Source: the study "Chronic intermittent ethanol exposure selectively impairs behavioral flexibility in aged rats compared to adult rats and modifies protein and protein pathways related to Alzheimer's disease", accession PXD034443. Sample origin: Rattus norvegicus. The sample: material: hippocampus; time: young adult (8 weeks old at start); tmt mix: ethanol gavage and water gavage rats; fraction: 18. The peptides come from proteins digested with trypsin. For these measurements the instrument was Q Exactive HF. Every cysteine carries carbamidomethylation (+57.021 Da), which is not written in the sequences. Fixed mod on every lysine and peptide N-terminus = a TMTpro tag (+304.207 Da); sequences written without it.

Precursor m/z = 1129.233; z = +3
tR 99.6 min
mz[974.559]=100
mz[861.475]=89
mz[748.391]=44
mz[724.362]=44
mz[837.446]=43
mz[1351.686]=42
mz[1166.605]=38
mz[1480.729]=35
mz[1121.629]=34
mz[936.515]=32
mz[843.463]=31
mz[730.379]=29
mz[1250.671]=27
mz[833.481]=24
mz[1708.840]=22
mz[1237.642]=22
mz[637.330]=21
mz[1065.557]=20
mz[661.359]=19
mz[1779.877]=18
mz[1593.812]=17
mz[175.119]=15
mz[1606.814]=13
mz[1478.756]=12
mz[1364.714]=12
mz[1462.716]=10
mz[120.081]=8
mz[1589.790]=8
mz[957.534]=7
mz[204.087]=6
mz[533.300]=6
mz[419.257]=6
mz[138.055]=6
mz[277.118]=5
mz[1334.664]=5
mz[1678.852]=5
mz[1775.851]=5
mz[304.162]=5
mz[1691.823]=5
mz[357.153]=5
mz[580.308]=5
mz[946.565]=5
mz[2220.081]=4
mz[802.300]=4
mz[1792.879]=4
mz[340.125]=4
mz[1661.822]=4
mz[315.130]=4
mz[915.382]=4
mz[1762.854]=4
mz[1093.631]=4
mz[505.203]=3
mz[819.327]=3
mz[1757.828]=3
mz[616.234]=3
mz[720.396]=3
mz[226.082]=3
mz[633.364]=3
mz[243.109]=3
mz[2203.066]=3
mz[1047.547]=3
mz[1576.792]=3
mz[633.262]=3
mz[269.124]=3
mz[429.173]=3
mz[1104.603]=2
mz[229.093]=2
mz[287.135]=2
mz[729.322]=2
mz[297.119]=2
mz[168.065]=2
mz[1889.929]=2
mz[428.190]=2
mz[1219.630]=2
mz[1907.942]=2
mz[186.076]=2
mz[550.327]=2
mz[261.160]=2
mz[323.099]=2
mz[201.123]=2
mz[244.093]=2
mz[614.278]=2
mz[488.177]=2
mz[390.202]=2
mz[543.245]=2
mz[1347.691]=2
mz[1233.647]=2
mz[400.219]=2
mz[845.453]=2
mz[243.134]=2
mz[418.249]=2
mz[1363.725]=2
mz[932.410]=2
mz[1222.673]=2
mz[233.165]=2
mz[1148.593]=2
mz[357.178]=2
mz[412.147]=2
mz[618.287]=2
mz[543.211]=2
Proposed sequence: NNQSIIFENNQADLENATEVLSGYLER
Match confidence: 99%
Modifications: only the fixed ones
Molecular formula: C139[13C]7H230N38[15N]2O52
Calculated mass: 3384.6758 Da
Cleavages seen: 25 of 26
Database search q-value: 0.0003
Precursor neutral mass: 3384.677 Da
Stretches of unproven order: Y24-L25
Ions assigned:
120.081: imm F
175.119: y1
201.123: SI internal
226.082: EN-H2O internal
229.093: NN internal
233.165: IF-CO internal
243.109: NQ internal
243.134: LE internal
244.093: EN internal
261.160: IF internal
277.118: FE internal
287.135: y2-NH3
304.162: y2
315.130: QAD internal
357.153: NNQ internal
357.178: LEN internal
390.202: IFE internal
400.219: y3-NH3
419.257: b1
428.190: NNQA internal
429.173: NQAD internal
505.203: FENN internal
533.300: b2
580.308: y4
633.364: a3
637.330: y5
661.359: b3
720.396: a4
724.362: y6
730.379: b4-H2O
748.391: b4
833.481: a5
837.446: y7
843.463: b5-H2O
861.475: b5
936.515: y8
946.565: a6
957.534: b6-NH3
974.559: b6
1047.547: y9-H2O
1065.557: y9
1093.631: a7
1104.603: b7-NH3
1121.629: b7
1148.593: y10-H2O
1166.605: y10
1219.630: y11-H2O
1222.673: a8
1233.647: b8-NH3
1237.642: y11
1250.671: b8
1334.664: y12-NH3
1347.691: b9-NH3
1351.686: y12
1364.714: b9
1462.716: y13-H2O
1478.756: b10
1480.729: y13
1576.792: y14-NH3
1589.790: b11-NH3
1593.812: y14
1606.814: b11
1691.823: y15-NH3
1708.840: y15
1762.854: y16-NH3
1775.851: b13-NH3
1779.877: y16
1792.879: b13
1889.929: y17-H2O
1907.942: y17
2203.066: b17-NH3
2220.081: b17